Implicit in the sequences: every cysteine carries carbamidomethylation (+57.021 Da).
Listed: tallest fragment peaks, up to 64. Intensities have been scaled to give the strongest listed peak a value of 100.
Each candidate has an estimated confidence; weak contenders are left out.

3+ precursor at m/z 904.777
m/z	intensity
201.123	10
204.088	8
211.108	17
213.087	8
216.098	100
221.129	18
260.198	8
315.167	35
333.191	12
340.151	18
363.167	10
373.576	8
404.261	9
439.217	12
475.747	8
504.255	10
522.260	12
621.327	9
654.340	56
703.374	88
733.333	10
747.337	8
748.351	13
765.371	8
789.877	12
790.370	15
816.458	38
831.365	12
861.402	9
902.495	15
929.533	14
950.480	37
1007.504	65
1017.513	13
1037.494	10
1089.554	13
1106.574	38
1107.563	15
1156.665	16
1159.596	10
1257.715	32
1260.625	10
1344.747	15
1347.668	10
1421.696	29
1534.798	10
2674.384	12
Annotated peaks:
- 333.191: y2
- 654.340: y5
- 950.480: y8
- 475.747: y8^2
- 1007.504: y9
- 504.255: y9^2
- 1106.574: y10
- 1037.494: y18^2
- 211.108: b2
- 340.151: b3
- 439.217: b4
- 747.337: b13^2
- 765.371: y6-NH3
- 1089.554: y10-NH3
- 522.260: b5-H2O
- 621.327: b6-H2O
Hits:
#1 (-17.03)-QVEVTVHKGDECQLVGPAQPSHWK 90%
Chemical formula: C119H182N34O37S | Matched intensity: 35% | Protein's organism: Homo sapiens | Stretches of unproven order: Q1-V2, T5-V6, H7-Q13, P17-Q19, P20-H22, W23-K24

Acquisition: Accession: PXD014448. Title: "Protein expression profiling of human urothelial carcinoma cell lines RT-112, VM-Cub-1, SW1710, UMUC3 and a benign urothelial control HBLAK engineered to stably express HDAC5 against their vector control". Sample from Homo sapiens. Sample details: strain: RT-112; material: cultured cells; genotype: empty vector control; health: urothelial carcinoma; medium: DMEM GlutaMAX with 10% fetal calf serum. Proteolysis: trypsin. Precursors were fragmented using HCD; instrument: Q Exactive.